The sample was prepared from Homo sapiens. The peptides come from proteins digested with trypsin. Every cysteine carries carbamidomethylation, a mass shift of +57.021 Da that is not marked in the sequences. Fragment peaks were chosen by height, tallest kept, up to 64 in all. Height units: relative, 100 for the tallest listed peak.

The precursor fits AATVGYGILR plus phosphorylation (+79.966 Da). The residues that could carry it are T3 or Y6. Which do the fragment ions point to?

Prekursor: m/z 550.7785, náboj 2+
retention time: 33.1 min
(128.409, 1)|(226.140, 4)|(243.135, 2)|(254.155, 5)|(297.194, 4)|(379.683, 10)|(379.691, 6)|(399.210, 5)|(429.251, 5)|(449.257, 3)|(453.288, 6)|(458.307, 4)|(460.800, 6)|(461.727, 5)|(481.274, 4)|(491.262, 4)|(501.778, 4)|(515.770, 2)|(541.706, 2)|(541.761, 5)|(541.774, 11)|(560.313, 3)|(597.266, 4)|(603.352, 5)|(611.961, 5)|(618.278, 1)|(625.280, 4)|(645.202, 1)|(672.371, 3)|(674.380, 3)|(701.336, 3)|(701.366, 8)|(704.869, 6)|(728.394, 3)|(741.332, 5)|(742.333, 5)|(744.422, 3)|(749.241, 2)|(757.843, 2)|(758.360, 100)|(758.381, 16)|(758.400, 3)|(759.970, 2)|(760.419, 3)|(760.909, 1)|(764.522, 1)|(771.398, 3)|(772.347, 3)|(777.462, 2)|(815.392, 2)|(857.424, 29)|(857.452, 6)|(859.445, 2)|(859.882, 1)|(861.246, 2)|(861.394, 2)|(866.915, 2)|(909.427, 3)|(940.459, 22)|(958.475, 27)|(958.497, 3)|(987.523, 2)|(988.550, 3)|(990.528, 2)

What is seen for y6++ at 379.683, y6 at 758.360 and y7 at 857.424 fits Y6 and does not fit T3. The site is Y6, and the peptide is written AATVGY(+79.97)GILR.

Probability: 99%
Fragment assignments: y4 at 458.307; y5 +Y(+79.97) at 701.336; y6 +G at 758.360; y6++ at 379.683; y7 +V at 857.424; y8 +T at 958.475; y6-NH3 at 741.332; y8-H2O at 940.459; p-H2O++ at 541.774